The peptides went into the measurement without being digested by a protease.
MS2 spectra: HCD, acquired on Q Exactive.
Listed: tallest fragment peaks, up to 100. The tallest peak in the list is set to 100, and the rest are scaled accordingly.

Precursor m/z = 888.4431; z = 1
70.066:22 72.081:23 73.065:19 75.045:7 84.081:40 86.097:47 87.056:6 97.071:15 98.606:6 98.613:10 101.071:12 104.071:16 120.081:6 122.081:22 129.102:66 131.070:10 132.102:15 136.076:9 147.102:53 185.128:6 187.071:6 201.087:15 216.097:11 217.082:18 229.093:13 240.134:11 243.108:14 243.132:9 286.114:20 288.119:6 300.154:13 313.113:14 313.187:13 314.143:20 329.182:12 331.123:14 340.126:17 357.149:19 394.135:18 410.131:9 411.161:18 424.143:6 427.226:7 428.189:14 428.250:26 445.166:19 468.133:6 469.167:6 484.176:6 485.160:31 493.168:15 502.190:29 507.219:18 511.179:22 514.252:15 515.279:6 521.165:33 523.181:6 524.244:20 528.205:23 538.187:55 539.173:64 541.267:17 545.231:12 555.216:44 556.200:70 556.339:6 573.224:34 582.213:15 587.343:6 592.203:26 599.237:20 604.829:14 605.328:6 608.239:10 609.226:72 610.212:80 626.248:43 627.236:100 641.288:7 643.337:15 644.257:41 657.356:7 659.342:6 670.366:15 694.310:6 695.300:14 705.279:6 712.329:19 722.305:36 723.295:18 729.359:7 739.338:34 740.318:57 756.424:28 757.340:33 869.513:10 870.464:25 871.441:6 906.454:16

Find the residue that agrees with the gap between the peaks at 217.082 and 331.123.
They sit 114.041 apart, and that matches asparagine (N) (residue mass 114.043).

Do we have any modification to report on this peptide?
None.

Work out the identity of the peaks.
y1 132.102
b2 217.082
b3 331.123
b4 445.166
b5 502.190
b6 573.224
b7 644.257
b8 757.340
b5-H2O 484.176
b5-NH3 485.160
b6-H2O 555.216
b6-NH3 556.200
b7-H2O 626.248
b7-NH3 627.236
b8-H2O 739.338
b8-NH3 740.318
a6 545.231
internal-NGA 243.108
internal-NNG 286.114
internal-GAAL 313.187
internal-NGAA 314.143
internal-NNGA 357.149
imm L/I 86.097
imm N 87.056

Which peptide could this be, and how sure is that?
SENNGAALL
Estimated probability: 99%

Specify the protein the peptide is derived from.
Rab3 GTPase-activating protein non-catalytic subunit (RAB3GAP2, Q9H2M9), residues 831 to 839.

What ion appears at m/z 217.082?
m/z 217.082, ion b2, the first 2 residues (SE), charge 1+.

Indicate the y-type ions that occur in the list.
y1.

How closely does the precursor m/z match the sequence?
The mass error is +1.1 ppm, as the calculated m/z is 888.4421.